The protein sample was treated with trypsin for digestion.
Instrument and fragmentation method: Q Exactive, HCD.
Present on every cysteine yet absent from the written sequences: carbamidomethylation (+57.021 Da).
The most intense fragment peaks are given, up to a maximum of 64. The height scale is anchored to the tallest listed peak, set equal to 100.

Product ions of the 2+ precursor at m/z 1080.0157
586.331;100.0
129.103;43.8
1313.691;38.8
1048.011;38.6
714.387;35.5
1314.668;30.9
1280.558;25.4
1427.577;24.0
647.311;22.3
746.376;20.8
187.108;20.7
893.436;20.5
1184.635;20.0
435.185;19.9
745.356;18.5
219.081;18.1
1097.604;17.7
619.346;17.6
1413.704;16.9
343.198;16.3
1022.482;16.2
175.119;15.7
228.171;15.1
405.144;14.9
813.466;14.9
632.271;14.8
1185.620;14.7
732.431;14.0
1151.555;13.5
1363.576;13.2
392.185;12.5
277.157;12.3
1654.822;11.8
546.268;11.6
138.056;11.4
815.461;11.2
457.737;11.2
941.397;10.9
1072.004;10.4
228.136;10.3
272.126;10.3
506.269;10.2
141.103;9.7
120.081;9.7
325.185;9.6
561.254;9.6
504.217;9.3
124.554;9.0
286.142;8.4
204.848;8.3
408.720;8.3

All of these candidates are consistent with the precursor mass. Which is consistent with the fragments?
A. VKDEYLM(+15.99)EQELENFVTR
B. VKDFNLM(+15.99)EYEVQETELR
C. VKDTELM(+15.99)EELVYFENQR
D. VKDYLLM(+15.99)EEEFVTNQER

VKDYLLM(+15.99)EEEFVTNQER, listed as D. Matching b and y ions: 3 for A, 3 for B, 4 for C and 13 for D.

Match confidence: 0.99
Peak annotations:
| m/z | ion |
|---|---|
| 120.08 | immonium F |
| 175.12 | y1 |
| 228.17 | b2 |
| 325.19 | b3-H2O |
| 343.20 | b3 |
| 392.19 | internal DYL |
| 506.27 | b4 |
| 546.27 | y4 |
| 619.35 | b5 |
| 632.27 | y10-NH3^2+ |
| 647.31 | y5 |
| 732.43 | b6 |
| 746.38 | y6 |
| 893.44 | y7 |
| 1022.48 | y8 |
| 1151.56 | y9 |
| 1280.56 | y10 |